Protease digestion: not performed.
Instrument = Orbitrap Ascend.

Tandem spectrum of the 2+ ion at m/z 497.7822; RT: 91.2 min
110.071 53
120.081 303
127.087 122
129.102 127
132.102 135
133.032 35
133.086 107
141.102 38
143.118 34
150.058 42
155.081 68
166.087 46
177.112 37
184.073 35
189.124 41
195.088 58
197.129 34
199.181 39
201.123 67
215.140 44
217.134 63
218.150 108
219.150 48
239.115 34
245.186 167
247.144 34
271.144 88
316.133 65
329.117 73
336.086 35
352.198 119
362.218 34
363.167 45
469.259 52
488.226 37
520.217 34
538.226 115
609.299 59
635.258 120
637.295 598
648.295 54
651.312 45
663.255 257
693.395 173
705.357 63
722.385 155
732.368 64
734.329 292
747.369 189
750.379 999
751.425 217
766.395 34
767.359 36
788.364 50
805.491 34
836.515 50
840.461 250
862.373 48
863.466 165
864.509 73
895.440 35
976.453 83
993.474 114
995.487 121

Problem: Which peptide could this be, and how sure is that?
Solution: GHVEDVLLI
P(correct): 99%

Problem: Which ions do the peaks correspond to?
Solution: 110.071 immonium H; 132.102 y1+; 195.088 b2+; 245.186 y2+; 520.217 b5-H2O+; 538.226 b5+; 609.299 a6+; 637.295 b6+; 722.385 a7+; 732.368 b7-H2O+; 750.379 b7+; 863.466 b8+